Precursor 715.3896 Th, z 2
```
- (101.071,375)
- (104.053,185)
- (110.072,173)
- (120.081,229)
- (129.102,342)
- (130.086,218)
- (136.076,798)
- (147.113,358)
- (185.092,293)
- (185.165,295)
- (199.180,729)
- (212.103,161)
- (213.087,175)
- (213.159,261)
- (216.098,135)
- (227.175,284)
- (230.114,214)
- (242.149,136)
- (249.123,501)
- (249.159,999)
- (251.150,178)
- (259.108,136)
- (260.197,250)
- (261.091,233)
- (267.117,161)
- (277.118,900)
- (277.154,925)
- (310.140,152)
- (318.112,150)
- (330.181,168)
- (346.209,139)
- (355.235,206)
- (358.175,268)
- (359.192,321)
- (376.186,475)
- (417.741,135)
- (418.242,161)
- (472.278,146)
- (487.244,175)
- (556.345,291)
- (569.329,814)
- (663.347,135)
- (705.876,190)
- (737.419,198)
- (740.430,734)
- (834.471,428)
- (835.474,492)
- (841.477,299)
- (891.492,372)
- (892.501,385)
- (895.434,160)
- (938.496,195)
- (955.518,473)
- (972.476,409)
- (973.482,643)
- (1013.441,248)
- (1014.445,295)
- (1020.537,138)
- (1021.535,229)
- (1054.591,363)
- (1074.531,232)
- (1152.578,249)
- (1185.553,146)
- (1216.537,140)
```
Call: EFVVNTPSPLAQK - 0.99
Modifications: none
Intensity explained: 31%
Backbone bonds with an ion: 8 of 12
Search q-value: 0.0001
Protein's organism: Nematostella vectensis
Precursor neutral mass: 1428.765 Da
Interpreted peaks: 101.071 imm(Q); 120.081 imm(F); 129.102 y1-H2O; 130.086 y1-NH3; 147.113 y1; 249.123 a2; 259.108 b2-H2O; 277.118 b2; 346.209 y3; 358.175 b3-H2O; 376.186 b3; 556.345 y5; 740.430 y7; 841.477 y8; 938.496 y9-NH3; 955.518 y9; 1054.591 y10

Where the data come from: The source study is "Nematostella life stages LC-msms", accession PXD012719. Organism(s): Nematostella vectensis. The enzyme used for digestion was trypsin. Mass spectrometer Q Exactive, fragmentation HCD.